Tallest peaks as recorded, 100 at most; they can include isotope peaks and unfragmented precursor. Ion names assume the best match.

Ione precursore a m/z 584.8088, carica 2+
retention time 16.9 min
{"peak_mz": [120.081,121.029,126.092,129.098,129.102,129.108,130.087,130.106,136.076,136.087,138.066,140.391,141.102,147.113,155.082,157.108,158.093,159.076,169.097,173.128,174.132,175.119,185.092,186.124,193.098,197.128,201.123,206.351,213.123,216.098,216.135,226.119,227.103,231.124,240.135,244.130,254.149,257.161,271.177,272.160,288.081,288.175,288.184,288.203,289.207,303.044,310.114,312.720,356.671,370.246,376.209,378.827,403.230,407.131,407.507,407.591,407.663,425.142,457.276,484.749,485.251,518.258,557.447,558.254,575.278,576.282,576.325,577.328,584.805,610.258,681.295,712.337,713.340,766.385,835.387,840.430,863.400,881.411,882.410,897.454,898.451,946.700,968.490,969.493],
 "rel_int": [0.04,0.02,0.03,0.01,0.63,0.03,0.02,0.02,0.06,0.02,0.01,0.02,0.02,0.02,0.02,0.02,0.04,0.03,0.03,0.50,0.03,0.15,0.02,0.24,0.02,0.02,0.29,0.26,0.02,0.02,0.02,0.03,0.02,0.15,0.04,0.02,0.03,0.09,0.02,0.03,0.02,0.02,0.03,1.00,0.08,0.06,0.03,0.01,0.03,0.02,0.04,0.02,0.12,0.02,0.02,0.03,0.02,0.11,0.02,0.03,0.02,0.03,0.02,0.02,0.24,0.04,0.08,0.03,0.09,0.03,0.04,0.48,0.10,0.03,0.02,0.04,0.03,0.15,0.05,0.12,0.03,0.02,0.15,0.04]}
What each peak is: 175.119 y1, 288.203 y2, 403.230 y3, 518.258 y4, 575.278 y5, 712.337 y6, 356.671 y6^2, 840.430 y7, 897.454 y8, 968.490 y9, 484.749 y9^2, 201.123 b2, 272.160 b3, 457.276 b5, 766.385 b8, 881.411 b9, 157.108 y1-H2O, 158.093 y1-NH3, 271.177 y2-NH3, 558.254 y5-NH3, 254.149 b3-H2O, 576.325 b6-H2O, 863.400 b9-H2O, 173.128 a2, 584.805 p^2, 186.124 internal GK, 257.161 internal AGK, 288.081 internal GDD, 310.114 internal HGD, 370.246 internal LAGK, 425.142 internal HGDD, 174.132 a2+i, 289.207 y2+i, 485.251 y9^2+i, 576.282 y5+i, 577.328 b6-H2O+i, 713.340 y6+i, 882.410 b9+i, 898.451 y8+i, 969.493 y9+i
Possible sequences:
- SLAGKHGDDLR (confident)
Elemental formula: C48H81N17O17; Monoisotopic mass: 1167.5996 Da; Precursor error: +2.9 ppm; Intensity explained: 70%; Protein's organism: Homo sapiens; Precursor neutral mass: 1167.603 Da; Cleavage: one end was not made by the enzyme

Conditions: Species sampled: Homo sapiens. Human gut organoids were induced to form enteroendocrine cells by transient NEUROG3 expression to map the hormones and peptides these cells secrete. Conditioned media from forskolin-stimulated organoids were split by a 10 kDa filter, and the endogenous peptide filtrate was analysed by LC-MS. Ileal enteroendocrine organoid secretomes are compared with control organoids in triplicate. Conditioned medium collected 24 h after 10 µM forskolin stimulation; 10 kDa filtrate peptides desalted by C18 and SCX STAGE tips; nano-LC on Poroshell C18 (95 min gradient), Orbitrap HF-X, data-dependent top-15 HCD. Sample conditions: material: organoid conditioned medium; treatment: forskolin; dose: 10 µM; time: 24 h secretion after 5 days differentiation; extract: 10 kDa filtrate, endogenous peptides. Digestion protease: trypsin. Ion dissociation was performed by HCD.